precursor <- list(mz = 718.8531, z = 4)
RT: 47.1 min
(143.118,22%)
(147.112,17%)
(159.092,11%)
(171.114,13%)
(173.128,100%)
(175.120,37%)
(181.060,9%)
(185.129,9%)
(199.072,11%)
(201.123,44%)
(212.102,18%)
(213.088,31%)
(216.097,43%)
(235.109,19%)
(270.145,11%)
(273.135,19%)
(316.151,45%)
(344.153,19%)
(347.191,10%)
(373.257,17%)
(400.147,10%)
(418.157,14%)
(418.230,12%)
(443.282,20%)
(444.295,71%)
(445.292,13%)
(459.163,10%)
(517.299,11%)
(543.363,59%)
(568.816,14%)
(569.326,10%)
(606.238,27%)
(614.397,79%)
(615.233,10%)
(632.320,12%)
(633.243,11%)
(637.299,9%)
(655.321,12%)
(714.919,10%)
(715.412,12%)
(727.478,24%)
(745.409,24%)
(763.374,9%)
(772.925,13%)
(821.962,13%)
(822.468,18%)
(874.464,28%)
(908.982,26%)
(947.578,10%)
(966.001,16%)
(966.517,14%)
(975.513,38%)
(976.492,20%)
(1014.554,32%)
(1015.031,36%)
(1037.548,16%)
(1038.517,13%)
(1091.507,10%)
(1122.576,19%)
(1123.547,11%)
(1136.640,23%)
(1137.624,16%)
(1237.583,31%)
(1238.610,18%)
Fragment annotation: y1 +R (175.120), y3 +VV (373.257), y4 +A (444.295), y5 +V (543.363), y6 +A (614.397), y7 +L (727.478), y9 +GY (947.578), y13++ (714.919), y15++ +VD (821.962), y16++ +C(+71.04) (908.982), y17++ +N (966.001), y18++ +P (1014.554), b2 +SQ (216.097), b3 +Q (344.153), b6 +SSD (633.243), b2-NH3 (199.072), b6-H2O (615.233), internal QSSD (418.157), y15++ isotope (822.468)
Interpretation: SQQSSDPDPNC(+71.04)VDRPVEGYLAVAVVR
Conf.: 0.90
Mods: propionamide on C11; Chemical formula: C121H194N36O43S; Calculated monoisotopic mass: 2871.3821 Da; Protein match: Lactotransferrin (LTF, P02788); Protein positions: 436-461; Taxon: Homo sapiens; Order not fixed by the main ion series: S1-Q2, S4-D6, P7-D8, V12-D13, R14-E17, G18-Y19

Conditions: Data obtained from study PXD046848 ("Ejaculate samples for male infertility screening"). The sample was sourced from Homo sapiens. The sample: material: seminal plasma; clinical group: healthy normozoospermic fertile. Proteolysis: trypsin. The spectra were recorded on Q Exactive HF.